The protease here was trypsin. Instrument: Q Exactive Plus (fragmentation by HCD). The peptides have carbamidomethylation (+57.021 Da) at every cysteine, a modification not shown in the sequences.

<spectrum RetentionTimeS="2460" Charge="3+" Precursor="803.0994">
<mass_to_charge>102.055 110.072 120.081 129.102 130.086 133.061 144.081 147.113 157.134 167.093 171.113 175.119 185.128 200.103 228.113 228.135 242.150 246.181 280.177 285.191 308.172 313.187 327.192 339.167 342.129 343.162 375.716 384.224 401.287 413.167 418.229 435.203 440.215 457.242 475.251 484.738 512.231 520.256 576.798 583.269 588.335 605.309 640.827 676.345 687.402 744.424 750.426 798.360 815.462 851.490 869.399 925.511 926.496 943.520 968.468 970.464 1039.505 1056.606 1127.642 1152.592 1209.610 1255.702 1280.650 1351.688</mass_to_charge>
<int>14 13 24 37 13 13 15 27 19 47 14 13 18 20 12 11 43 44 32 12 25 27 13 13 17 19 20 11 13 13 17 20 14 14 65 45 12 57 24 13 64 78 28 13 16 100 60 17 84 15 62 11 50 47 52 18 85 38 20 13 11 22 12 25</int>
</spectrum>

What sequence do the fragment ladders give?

Precursor at m/z 803.0994 and 3+, hence neutral mass 2406.276 Da.

Starting from water plus a proton (19.018), the y series reads from the C-terminus:
y1 147.113: +128.095 = K
y2 246.181: +99.068 = V
y4 418.229: +172.048 = a gap consistent with D + G
y5 475.251: +57.022 = G
y6 588.335: +113.084 = L/I
y7 687.402: +99.067 = V
y8 744.424: +57.022 = G
y9 815.462: +71.038 = A
y10 943.520: +128.058 = Q
y11 1056.606: +113.086 = L/I
y12 1127.642: +71.036 = A
y? 1255.702: +128.060 = a gap consistent with Q, or A + G
Remainder from the last y ion to MH+: 1151.58 = a gap that this step does not resolve

We read the b series from the N-terminus, starting from a proton (1.007):
b? 457.242: +456.235 = a gap that this step does not resolve
b? 798.360: +341.118 = a gap that this step does not resolve
b? 869.399: +71.039 = A
b? 968.468: +99.069 = V
b? 1039.505: +71.037 = A
b? 1152.592: +113.087 = L/I
b? 1209.610: +57.018 = G
b? 1280.650: +71.040 = A
b? 1351.688: +71.038 = A

So far the sequence reads (456.235 Da)(341.118 Da)AVALGAALQAGVLG(172.048 Da)VK, with masses in place of the unread parts. Leu and Ile weigh the same, so both are written L.

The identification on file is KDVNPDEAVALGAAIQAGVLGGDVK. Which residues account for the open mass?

The gap of 456.235 is KDVN, calculated 456.233.
The gap of 341.118 is PDE, calculated 341.122.
The gap of 172.048 is GD, calculated 172.048.
Its calculated mass is 2406.275 Da, and the precursor gives 2406.276.

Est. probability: 99%
Ions assigned: imm(E) = 102.06 | y1-18 = 129.10 | y1-17 = 130.09 | y1 = 147.11 | int. AL-28 = 157.13 | int. AV = 171.11 | int. AL = 185.13 | int. QA = 200.10 | int. AGV = 228.14 | int. IQ = 242.15 | y2 = 246.18 | int. AIQ = 313.19 | int. PDE = 342.13 | int. LGGD = 343.16 | int. AAIQ = 384.22 | int. PDEA = 413.17 | y4 = 418.23 | b8^2+ = 435.20 | b4-17 = 440.22 | b4 = 457.24 | y5 = 475.25 | b9^2+ = 484.74 | int. PDEAV = 512.23 | b10^2+ = 520.26 | b11^2+ = 576.80 | int. PDEAVA = 583.27 | y6 = 588.34 | b12^2+ = 605.31 | b13^2+ = 640.83 | b14^2+ = 676.35 | y7 = 687.40 | y8 = 744.42 | b7 = 798.36 | y9 = 815.46 | b8 = 869.40 | y10-18 = 925.51 | y10-17 = 926.50 | y10 = 943.52 | b9 = 968.47 | b10 = 1039.51 | y11 = 1056.61 | y12 = 1127.64 | b11 = 1152.59 | b12 = 1209.61 | y14 = 1255.70 | b13 = 1280.65 | b14 = 1351.69